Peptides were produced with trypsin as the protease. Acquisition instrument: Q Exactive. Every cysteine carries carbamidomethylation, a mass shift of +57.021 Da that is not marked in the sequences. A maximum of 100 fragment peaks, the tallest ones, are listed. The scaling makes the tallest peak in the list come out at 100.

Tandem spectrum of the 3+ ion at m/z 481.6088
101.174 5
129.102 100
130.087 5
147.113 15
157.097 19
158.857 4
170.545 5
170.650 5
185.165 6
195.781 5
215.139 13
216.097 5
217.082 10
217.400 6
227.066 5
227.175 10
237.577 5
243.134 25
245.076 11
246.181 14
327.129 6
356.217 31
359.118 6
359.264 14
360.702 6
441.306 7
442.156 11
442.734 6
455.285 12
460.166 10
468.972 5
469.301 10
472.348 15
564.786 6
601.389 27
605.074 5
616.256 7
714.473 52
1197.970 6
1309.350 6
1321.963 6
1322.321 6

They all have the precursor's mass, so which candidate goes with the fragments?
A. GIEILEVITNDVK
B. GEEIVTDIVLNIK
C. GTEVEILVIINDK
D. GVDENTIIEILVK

The answer is D, GVDENTIIEILVK. b and y ions that find a matching peak: 2 for A, 1 for B, 1 for C and 8 for D.

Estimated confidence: firm, 99%
Marked peaks: 129.102 (a2+), 130.087 (y1-NH3+), 147.113 (y1+), 157.097 (b2+), 215.139 (int(TI)), 216.097 (int(NT)), 217.082 (int(DE-CO)), 227.066 (int(DE-H2O)), 227.175 (int(II)), 243.134 (int(IE)), 245.076 (int(DE)), 246.181 (y2+), 356.217 (int(IIE)), 359.118 (int(DEN)), 359.264 (y3+), 455.285 (int(EILV)), 460.166 (int(DENT)), 469.301 (int(IIEI)), 472.348 (y4+), 601.389 (y5+), 616.256 (b6+), 714.473 (y6+)